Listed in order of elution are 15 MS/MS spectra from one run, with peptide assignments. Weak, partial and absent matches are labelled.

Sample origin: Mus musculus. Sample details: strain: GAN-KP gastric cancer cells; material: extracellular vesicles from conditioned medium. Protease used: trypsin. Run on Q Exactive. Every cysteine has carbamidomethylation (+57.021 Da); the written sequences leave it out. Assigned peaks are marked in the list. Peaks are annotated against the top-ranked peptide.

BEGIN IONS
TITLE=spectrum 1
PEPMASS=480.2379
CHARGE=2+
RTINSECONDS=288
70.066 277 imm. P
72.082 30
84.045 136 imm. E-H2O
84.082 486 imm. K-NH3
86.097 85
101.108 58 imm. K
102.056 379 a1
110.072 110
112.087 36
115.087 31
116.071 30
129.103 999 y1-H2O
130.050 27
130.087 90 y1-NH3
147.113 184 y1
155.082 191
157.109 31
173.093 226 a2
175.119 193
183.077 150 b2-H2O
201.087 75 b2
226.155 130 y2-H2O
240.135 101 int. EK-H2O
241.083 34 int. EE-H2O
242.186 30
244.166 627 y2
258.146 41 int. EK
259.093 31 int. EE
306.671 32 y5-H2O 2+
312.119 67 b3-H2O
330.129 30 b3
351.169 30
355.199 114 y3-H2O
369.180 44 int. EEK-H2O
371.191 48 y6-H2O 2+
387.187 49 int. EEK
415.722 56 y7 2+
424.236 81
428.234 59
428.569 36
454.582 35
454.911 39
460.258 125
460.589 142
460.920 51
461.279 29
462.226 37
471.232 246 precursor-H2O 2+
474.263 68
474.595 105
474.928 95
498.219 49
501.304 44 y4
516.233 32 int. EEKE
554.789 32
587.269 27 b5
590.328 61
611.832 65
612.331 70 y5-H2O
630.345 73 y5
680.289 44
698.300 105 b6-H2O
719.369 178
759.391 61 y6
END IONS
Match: EAEEKEPK (99%)
From protein: Golgi apparatus protein 1 (Glg1, Q61543); Position in protein: 273-280

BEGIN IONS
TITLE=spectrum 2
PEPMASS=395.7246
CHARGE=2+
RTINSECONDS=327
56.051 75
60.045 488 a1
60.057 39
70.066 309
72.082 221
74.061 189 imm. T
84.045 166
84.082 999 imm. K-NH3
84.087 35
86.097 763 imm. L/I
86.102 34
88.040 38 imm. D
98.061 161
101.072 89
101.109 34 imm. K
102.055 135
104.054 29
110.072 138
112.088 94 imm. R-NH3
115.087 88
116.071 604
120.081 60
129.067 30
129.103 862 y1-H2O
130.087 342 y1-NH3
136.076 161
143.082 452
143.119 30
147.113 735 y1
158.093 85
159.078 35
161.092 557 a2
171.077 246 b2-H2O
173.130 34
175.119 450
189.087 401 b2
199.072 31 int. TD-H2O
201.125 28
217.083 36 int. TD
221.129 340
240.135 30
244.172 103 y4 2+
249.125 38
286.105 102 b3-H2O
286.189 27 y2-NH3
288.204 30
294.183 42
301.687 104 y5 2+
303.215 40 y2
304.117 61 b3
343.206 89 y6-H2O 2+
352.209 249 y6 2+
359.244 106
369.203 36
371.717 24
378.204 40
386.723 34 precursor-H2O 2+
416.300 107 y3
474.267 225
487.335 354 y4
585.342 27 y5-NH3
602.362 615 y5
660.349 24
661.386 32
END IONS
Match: STDALRK (99%)
From protein: Plasma membrane calcium-transporting ATPase 1 (Atp2b1, G5E829); Position in protein: 42-48

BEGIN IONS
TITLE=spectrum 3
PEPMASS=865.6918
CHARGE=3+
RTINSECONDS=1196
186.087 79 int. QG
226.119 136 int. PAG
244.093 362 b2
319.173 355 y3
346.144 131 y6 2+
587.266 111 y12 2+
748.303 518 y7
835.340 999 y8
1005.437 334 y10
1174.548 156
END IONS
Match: DQGQLDSKCDCDPAGISGPCDSGR (90%)
From protein: Laminin subunit gamma-2 (Lamc2, Q61092); Position in protein: 131-154

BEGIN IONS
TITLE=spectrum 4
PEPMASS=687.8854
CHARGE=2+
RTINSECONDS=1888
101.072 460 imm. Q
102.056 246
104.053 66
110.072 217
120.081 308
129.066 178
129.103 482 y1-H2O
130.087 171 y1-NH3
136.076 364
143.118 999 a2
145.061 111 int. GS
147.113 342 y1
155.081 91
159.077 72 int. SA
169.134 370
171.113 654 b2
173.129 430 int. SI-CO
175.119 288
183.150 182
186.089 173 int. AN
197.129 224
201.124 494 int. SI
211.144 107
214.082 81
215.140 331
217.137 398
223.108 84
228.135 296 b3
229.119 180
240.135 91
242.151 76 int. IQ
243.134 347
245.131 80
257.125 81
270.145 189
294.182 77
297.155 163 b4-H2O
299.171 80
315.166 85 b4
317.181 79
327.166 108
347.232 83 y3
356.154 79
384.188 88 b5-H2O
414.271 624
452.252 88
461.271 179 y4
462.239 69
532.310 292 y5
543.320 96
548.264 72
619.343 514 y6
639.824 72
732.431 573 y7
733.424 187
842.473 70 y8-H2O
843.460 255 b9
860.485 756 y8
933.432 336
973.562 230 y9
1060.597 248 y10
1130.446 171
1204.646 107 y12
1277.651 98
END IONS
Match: GLGSSIQLSANTVK (99%)
From protein: Adhesion G protein-coupled receptor L2 (Adgrl2, Q8JZZ7); Position in protein: 696-709

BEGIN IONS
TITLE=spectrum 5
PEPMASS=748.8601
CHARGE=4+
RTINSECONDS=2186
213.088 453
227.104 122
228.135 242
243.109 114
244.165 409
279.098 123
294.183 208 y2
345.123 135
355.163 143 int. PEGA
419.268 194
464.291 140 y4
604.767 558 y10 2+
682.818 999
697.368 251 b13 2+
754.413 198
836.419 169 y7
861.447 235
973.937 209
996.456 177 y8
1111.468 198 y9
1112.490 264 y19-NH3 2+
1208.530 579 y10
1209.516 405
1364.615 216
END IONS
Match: RIKPEGAIQNNDGLYDPDCDEQGLFK (90%)
From protein: Epithelial cell adhesion molecule (Epcam, Q99JW5); Position in protein: 81-106

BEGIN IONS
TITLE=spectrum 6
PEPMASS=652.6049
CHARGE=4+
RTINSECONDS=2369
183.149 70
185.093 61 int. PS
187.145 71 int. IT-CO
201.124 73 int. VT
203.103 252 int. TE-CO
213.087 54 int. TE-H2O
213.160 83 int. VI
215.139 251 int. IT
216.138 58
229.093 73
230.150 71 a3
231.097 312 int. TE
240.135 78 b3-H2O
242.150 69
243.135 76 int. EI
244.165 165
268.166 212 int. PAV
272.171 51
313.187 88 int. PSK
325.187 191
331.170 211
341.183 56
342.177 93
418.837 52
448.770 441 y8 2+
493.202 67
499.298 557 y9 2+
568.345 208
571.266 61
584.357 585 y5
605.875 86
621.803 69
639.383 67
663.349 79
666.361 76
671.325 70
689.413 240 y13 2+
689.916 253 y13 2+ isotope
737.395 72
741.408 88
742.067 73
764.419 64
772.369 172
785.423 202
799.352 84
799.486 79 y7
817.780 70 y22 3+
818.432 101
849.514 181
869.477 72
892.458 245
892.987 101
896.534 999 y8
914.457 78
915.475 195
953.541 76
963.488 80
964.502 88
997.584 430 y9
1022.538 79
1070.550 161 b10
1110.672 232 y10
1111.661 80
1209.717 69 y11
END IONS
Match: GVTEILRDGECPAVITPSKPLAQR (90%)
From protein: Choline transporter-like protein 2 (Slc44a2, Q8BY89); Position in protein: 148-171

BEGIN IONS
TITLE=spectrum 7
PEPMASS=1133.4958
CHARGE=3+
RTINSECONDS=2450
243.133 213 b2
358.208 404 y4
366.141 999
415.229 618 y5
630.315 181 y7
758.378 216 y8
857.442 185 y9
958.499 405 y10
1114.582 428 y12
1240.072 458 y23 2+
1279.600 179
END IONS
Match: IEFDNDADPMSESKEDQWM(+15.99)GVTVQSQGPGGK (50%); else IEFDNDADPM(+15.99)SESKEDQWMGVTVQSQGPGGK (40%)
From protein: Integrin alpha-6 (Itga6, Q61739); Position in protein: 97-127

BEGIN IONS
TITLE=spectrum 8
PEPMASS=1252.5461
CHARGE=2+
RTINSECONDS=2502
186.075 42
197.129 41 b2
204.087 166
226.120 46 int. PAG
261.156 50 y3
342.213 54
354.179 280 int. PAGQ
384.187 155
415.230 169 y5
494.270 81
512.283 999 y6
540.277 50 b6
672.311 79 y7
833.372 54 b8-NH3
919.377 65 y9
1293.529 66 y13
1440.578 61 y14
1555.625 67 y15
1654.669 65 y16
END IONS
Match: VPAGQSYFVDFGSTECSCPPGGGK (90%)
From protein: Fibulin-2 (Fbln2, P37889); Position in protein: 82-105

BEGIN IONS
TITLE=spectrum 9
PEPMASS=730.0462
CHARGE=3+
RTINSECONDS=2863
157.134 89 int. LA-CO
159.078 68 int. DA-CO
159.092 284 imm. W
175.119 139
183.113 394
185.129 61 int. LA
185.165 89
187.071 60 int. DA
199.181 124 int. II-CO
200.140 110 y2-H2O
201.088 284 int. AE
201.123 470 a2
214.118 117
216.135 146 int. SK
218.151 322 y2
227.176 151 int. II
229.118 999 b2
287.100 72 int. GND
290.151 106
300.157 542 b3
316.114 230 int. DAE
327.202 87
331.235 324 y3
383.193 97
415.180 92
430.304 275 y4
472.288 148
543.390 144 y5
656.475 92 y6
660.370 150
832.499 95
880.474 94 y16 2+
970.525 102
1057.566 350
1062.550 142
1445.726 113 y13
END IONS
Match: LDAEVSKWDDSGNDIIVLAK (90%)
From protein: Catenin alpha-1 (Ctnna1, P26231); Position in protein: 698-717

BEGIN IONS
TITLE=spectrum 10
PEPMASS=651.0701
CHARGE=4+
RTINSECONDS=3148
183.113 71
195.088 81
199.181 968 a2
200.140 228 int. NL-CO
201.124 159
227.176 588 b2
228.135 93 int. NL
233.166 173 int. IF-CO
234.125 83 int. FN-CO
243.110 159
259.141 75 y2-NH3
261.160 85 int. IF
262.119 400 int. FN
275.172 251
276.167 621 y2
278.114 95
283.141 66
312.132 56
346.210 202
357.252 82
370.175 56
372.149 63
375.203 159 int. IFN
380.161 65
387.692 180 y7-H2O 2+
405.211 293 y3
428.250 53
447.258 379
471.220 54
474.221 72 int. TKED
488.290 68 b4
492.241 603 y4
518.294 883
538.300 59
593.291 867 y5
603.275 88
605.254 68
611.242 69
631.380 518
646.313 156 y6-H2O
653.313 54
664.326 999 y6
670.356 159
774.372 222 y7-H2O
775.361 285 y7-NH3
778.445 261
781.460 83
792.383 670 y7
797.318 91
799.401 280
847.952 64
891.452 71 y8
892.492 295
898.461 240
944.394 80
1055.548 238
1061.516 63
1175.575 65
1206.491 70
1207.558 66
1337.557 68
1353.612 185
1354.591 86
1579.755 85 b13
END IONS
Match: IIFNLNDFETKEDMVQATSETR (90%)
From protein: Integrin alpha-2 (Itga2, Q62469); Position in protein: 219-240

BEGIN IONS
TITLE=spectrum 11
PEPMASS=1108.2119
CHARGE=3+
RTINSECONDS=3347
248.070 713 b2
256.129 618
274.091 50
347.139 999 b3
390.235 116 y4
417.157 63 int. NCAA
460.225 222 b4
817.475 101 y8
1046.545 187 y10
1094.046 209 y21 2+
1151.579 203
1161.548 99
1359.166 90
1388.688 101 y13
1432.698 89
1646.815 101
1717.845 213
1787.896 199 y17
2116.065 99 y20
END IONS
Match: SCVLFNCAALASQIAAEQNLDNDEGLKTAAK (90%)
From protein: Programmed cell death 6-interacting protein (Pdcd6ip, Q9WU78); Position in protein: 121-151

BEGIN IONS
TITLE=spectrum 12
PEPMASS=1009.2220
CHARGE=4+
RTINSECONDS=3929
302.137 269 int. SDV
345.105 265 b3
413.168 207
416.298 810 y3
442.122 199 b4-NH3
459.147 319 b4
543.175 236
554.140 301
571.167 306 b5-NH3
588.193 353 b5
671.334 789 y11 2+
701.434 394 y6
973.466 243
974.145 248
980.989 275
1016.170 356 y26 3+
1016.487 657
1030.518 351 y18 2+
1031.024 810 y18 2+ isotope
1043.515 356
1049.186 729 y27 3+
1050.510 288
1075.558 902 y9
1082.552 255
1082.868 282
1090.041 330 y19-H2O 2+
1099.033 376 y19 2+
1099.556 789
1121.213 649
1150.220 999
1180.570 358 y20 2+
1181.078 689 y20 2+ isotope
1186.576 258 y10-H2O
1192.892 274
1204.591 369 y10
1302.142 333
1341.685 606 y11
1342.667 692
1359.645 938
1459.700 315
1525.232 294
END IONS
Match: DDNNESDVVESLDEIYHTGTFAQIHEMQDLGDKLR (90%)
From protein: Lon protease homolog, mitochondrial (Lonp1, Q8CGK3); Position in protein: 159-193

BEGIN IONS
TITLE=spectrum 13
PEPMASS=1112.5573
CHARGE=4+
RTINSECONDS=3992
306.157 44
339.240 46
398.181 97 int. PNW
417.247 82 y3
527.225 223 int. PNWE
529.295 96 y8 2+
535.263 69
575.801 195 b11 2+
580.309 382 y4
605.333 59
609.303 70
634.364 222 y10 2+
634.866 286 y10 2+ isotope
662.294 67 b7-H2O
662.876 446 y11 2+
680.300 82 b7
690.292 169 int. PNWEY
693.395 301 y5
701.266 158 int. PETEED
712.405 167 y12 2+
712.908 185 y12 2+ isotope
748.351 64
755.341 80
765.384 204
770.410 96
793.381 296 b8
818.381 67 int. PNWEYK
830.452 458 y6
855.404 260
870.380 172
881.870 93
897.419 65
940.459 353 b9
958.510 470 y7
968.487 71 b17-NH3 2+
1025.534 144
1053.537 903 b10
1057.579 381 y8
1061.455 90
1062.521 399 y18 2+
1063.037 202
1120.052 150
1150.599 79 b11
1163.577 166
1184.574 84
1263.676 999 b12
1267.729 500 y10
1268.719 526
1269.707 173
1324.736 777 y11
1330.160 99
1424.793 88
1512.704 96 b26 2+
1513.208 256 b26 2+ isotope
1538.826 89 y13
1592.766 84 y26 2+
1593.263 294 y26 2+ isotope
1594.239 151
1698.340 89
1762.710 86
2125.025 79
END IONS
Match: GVSSPDHIFLPIPNWEYKENPETEEDVGPIVQHIYELR (90%)
From protein: Integrin alpha-V (Itgav, P43406); Position in protein: 776-813

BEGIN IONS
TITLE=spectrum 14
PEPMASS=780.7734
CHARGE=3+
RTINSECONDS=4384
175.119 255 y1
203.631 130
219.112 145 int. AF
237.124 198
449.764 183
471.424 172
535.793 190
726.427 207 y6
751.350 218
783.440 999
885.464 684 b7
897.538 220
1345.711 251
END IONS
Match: NQRMELLIAFEVIGVTLHTR (90%)
From protein: Integrin alpha-3 (Itga3, Q62470); Position in protein: 713-732

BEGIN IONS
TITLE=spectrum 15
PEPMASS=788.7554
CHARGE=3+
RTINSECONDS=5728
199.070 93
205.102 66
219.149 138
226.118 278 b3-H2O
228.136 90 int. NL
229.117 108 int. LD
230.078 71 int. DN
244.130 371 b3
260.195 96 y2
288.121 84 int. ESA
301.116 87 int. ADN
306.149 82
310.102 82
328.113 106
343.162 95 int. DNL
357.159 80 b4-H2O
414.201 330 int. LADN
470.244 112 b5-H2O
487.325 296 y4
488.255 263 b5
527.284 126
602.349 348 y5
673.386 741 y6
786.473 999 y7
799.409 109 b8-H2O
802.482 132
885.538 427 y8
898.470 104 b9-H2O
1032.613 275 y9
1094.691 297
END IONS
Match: AATMLLDTVEESAFVLADNLLK (90%)
From protein: Adhesion G protein-coupled receptor L3 (Adgrl3, Q80TS3); Position in protein: 733-754